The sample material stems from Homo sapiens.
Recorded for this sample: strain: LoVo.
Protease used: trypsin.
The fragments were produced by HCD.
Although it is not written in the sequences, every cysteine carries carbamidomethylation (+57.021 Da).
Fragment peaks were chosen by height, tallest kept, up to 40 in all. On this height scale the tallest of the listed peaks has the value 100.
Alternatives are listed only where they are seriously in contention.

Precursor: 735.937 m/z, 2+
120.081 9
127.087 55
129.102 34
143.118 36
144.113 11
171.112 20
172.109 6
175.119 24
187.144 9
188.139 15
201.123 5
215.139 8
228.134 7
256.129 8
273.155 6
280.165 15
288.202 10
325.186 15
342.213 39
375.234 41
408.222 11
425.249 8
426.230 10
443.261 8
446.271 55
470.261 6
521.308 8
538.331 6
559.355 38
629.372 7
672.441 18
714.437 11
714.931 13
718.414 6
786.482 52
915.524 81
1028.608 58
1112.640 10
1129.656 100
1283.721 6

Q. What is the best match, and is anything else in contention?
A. {"(carb)-GLKTLENLLASIR": "99%"}

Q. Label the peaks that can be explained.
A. 175.119 y1 | 288.202 y2 | 375.234 y3 | 446.271 y4 | 559.355 y5 | 672.441 y6 | 786.482 y7 | 915.524 y8 | 1028.608 y9 | 1129.656 y10 | 342.213 b3 | 443.261 b4 | 325.186 b3-NH3 | 425.249 b4-H2O | 426.230 b4-NH3 | 538.331 b5-H2O | 187.144 internal-TL-CO | 201.123 internal-SI | 215.139 internal-TL | 228.134 internal-NL | 470.261 internal-LENL

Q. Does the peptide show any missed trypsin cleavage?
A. Missed sites: 1, after K3.

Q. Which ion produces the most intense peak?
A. The annotation at m/z 1129.656 is y10, which stands for the last 10 residues (TLENLLASIR), charge 1+.

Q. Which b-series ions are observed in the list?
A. b3 and b4.

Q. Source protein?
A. Coiled-coil and C2 domain-containing protein 1A (CC2D1A, Q6P1N0), residues 169 to 181.